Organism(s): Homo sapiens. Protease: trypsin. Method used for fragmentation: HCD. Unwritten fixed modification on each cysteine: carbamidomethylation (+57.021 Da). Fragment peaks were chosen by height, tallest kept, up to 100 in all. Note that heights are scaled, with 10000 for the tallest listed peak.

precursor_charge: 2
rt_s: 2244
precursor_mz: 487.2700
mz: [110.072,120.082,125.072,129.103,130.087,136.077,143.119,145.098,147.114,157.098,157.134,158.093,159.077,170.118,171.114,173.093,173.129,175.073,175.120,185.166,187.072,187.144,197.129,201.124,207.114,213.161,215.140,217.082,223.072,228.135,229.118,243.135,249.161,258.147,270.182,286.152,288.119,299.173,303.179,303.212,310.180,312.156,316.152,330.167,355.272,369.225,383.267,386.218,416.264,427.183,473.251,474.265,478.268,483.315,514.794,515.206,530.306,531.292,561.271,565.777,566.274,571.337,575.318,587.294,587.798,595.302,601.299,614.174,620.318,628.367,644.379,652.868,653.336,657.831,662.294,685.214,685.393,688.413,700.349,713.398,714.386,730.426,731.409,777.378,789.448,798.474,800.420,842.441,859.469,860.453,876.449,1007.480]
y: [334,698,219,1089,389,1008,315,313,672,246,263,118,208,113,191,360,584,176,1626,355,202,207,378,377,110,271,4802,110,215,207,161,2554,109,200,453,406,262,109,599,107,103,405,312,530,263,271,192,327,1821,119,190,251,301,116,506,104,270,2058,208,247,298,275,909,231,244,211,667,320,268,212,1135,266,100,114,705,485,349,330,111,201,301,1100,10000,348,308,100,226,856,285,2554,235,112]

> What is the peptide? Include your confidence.
1) LESLN(+0.98)IQR (confidence 90%)

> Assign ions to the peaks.
158.09: y1-NH3+, 173.13: int(SL-CO), 175.12: y1+, 201.12: int(SL), 215.14: a2+, 217.08: int(ES), 229.12: int(LN(+0.98)), 243.14: b2+, 286.15: y2-NH3+, 303.18: y2+, 312.16: b3-H2O+, 316.15: int(SLN(+0.98)), 330.17: b3+, 416.26: y3+, 478.27: prec-H2O++, 531.29: y4+, 644.38: y5+, 713.40: y6-H2O+, 714.39: y6-NH3+, 731.41: y6+, 842.44: y7-H2O+, 860.45: y7+

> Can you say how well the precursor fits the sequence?
Calc. m/z 487.2693, error +1.5 ppm.

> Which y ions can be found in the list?
y1, y2, y3, y4, y5, y6 and y7.

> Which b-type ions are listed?
b2 and b3.

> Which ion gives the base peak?
Assignment for m/z 731.409: y6+, i.e. the last 6 residues (SLNIQR), charge 1+.